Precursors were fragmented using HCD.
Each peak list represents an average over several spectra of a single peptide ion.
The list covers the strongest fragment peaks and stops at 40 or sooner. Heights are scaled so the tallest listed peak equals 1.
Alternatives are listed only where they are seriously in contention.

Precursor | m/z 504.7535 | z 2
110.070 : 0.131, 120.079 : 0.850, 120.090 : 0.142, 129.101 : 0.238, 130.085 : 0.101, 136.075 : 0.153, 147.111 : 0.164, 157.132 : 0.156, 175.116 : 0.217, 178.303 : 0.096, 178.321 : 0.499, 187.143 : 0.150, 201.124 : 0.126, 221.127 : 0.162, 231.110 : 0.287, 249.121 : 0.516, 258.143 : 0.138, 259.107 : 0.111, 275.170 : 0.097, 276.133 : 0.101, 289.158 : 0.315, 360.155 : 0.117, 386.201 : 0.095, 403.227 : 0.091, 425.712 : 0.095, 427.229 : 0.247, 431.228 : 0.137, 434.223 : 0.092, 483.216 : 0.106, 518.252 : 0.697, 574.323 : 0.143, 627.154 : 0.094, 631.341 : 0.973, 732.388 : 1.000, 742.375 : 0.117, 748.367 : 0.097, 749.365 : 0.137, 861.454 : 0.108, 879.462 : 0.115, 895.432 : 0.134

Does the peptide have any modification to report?
None to report.

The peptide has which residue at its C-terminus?
It is lysine (K).

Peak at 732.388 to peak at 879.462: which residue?
Observed difference: 147.074. Matching residue: phenylalanine (F). Residue mass: 147.068.

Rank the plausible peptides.
EFTIDQQK (confidence 0.99)

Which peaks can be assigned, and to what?
147.111 = y1; 275.170 = y2; 403.227 = y3; 518.252 = y4; 631.341 = y5; 732.388 = y6; 879.462 = y7; 129.101 = y1-H2O; 130.085 = y1-NH3; 258.143 = y2-NH3; 386.201 = y3-NH3; 861.454 = y7-H2O; 431.228 = y7-H2O^2; 259.107 = b2-H2O; 360.155 = b3-H2O; 249.121 = a2; 120.079 = imm F

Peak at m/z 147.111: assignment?
m/z 147.111 is y1: the last residue (K), charge 1+.

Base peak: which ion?
At m/z 732.388 the ion is y6, which denotes the last 6 residues (TIDQQK), charge 1+.